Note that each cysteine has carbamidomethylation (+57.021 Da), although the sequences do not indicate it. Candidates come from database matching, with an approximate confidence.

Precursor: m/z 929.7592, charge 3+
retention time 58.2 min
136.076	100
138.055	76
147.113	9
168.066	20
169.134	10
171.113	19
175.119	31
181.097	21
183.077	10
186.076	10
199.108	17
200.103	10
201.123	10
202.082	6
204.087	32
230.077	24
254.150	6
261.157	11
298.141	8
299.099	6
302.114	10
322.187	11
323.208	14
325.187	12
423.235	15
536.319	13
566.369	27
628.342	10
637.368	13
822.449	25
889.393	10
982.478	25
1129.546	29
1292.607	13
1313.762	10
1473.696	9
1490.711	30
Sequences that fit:
1. NDSESSGVLYSSAPTYFCGQTLTFR: 0.99
Mods: only the fixed ones | Chemical formula: C121H179N31O43S | Calculated monoisotopic mass: 2786.2494 Da | Precursor error: +2.3 ppm | Matched intensity: 59% | Bond coverage: 12 of 24 | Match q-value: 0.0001 | Observed mass: 2786.256 Da
What each peak is:
- imm(Y), 136.076
- y1, 175.119
- y12, 1490.711
- y9, 1129.546
- y8, 982.478
- y7, 822.449
- b2, 230.077
- internal PT-H2O, 181.097
- internal PT-CO, 171.113
- internal PT, 199.108
- y3, 423.235
- y5, 637.368
- y10, 1292.607
- y4, 536.319
- y2, 322.187
- b9, 889.393
- y12-NH3, 1473.696
- b3-H2O, 299.099
- a2, 202.082

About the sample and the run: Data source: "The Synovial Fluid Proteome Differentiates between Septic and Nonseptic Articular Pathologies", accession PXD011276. Sample: Equus caballus. The sample: material: synovial fluid; health: healthy; collection: post mortem, abattoir; extract: ProteoMiner low-abundance protein enrichment, on-bead tryptic digest. The peptides come from proteins digested with trypsin. Instrument | Q Exactive.